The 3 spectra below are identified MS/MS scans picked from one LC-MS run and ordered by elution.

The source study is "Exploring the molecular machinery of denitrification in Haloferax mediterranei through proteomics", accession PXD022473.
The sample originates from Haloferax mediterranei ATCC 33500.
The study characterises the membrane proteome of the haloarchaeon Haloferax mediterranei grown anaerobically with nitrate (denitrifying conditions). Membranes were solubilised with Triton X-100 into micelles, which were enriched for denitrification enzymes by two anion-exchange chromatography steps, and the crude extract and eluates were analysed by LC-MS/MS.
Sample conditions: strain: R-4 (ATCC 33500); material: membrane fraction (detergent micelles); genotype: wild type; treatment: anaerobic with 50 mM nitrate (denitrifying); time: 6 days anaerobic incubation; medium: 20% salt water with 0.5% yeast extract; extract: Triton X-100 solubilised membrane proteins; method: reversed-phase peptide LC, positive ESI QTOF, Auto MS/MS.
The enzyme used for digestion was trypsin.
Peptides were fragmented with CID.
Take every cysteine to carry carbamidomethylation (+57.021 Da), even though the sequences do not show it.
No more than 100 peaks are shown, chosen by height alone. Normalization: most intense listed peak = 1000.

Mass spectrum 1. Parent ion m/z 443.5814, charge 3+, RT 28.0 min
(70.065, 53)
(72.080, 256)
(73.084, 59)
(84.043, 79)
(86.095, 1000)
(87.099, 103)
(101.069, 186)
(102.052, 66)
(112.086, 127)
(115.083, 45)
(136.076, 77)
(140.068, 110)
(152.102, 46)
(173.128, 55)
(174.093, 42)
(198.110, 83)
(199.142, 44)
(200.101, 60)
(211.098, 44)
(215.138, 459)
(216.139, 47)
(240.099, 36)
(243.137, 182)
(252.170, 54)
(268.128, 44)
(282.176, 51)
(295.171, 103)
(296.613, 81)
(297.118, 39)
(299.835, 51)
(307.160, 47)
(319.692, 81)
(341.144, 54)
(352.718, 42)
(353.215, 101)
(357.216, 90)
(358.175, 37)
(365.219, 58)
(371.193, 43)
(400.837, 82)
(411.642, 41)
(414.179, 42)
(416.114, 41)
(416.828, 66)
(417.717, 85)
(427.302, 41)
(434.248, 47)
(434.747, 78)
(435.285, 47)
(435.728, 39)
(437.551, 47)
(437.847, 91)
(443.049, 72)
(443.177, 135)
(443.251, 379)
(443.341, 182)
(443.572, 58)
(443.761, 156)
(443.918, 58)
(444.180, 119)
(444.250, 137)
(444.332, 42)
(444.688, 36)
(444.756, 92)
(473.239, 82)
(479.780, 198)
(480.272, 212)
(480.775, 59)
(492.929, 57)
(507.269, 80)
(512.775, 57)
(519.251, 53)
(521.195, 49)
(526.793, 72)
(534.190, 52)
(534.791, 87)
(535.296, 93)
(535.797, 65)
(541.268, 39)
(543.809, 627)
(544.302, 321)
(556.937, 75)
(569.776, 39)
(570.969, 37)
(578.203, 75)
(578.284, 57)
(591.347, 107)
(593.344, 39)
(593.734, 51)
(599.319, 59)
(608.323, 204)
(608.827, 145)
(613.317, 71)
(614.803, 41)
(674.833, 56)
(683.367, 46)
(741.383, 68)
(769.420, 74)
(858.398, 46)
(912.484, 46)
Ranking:
1. LEQATGGEVLRR (85%)
Bonds covered: 4 of 11
Annotation: 72.080 [immonium V], 73.084 [immonium V isotope], 86.095 [immonium L/I], 87.099 [immonium L/I isotope], 112.086 [immonium R-NH3], 215.138 [a2], 243.137 [b2], 358.175 [internal QATG], 365.219 [y6++], 371.193 [b3], 479.780 [y9++], 534.791 [y10-H2O++], 535.296 [y10-NH3++], 535.797 [y10-NH3++ isotope], 543.809 [y10++], 599.319 [y11-H2O++], 608.323 [y11++], 608.827 [y11++ isotope], 769.420 [y7-NH3]

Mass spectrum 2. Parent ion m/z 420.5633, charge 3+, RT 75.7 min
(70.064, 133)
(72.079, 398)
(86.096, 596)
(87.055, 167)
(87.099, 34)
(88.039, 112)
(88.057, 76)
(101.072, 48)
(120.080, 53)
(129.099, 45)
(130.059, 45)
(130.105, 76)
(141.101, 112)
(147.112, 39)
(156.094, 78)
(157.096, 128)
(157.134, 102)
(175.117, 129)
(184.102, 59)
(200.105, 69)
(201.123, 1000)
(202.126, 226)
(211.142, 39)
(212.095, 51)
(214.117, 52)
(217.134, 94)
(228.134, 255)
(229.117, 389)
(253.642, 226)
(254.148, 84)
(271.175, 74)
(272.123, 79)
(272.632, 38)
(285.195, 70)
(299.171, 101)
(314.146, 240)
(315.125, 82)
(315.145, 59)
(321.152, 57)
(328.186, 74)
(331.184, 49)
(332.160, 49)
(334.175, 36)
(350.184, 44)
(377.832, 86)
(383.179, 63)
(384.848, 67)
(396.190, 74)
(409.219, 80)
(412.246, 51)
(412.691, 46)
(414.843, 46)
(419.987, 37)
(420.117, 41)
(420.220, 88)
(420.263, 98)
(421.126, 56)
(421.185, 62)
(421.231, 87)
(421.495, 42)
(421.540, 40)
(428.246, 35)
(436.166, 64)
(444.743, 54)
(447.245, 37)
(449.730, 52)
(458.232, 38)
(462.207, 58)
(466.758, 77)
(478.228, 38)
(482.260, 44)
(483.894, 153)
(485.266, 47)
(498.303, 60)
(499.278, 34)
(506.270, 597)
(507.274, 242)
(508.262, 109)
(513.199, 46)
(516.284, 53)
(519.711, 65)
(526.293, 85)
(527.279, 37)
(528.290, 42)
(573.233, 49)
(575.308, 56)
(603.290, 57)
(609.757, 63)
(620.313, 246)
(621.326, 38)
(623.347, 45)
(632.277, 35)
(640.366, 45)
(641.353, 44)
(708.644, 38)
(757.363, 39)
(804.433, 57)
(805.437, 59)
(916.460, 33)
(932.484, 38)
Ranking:
1. DIVGAAINPFSR (99%)
Bonds covered: 8 of 11
Organism: Haloferax mediterranei
Annotation: 70.064 [immonium P], 72.079 [immonium V], 86.096 [immonium L/I], 87.055 [immonium N], 87.099 [immonium L/I isotope], 88.039 [a1], 120.080 [immonium F], 157.096 [internal VG], 175.117 [y1], 201.123 [a2], 202.126 [a2 isotope], 228.134 [internal IN], 229.117 [b2], 253.642 [y4++], 299.171 [internal AIN], 328.186 [b3], 332.160 [internal PFS], 409.219 [y3], 458.232 [y9-NH3++], 466.758 [y9++], 506.270 [y4], 507.274 [y4 isotope], 516.284 [y10++], 527.279 [b6], 603.290 [y5-NH3], 620.313 [y5], 640.366 [b7], 804.433 [y7], 805.437 [y7 isotope], 932.484 [y9]

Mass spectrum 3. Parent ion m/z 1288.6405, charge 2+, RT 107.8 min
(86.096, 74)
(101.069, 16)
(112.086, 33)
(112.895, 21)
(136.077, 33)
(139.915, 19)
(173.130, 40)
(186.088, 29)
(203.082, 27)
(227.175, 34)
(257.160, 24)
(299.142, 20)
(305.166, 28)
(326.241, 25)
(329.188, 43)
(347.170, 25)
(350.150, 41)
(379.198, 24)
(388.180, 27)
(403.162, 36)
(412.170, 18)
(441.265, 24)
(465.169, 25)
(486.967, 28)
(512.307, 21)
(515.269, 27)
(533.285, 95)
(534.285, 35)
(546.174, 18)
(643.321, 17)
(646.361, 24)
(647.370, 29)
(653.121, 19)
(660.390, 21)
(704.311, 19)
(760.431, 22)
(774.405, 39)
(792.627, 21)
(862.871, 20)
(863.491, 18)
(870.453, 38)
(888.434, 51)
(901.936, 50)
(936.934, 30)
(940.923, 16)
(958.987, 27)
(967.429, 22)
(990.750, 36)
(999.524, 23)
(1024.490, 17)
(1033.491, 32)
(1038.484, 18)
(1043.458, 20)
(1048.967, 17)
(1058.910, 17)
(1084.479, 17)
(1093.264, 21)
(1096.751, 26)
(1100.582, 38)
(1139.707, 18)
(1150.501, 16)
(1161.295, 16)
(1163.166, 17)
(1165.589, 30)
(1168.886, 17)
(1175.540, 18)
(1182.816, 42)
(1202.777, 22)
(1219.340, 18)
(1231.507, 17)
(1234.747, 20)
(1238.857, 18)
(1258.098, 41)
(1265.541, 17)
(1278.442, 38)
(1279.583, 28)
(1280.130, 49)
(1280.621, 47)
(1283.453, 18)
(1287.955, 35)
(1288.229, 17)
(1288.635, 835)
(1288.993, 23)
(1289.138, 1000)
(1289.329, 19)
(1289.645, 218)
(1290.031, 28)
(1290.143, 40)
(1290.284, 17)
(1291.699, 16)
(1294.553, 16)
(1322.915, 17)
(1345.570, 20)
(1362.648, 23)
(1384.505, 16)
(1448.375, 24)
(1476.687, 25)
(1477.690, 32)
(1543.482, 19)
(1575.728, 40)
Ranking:
1. IIVDAFDNLVDAYETHNLPNFR (90%)
Bonds covered: 10 of 21
Organism: Haloferax mediterranei
Annotation: 86.096 [immonium L/I], 112.086 [immonium R-NH3], 136.077 [immonium Y], 227.175 [b2], 305.166 [y2-NH3], 326.241 [b3], 441.265 [b4], 512.307 [b5], 515.269 [y4-H2O], 533.285 [y4], 534.285 [y4 isotope], 646.361 [y5], 774.405 [b7], 870.453 [b8-H2O], 888.434 [b8], 901.936 [y15++], 1024.490 [y17-NH3++], 1100.582 [b10], 1175.540 [y20++], 1280.130 [precursor-NH3++], 1280.621 [precursor-NH3++ isotope], 1288.635 [precursor++], 1289.138 [precursor++ isotope], 1289.645 [precursor++ 2nd isotope], 1290.143 [precursor++ 3rd isotope], 1476.687 [y12], 1477.690 [y12 isotope], 1575.728 [y13]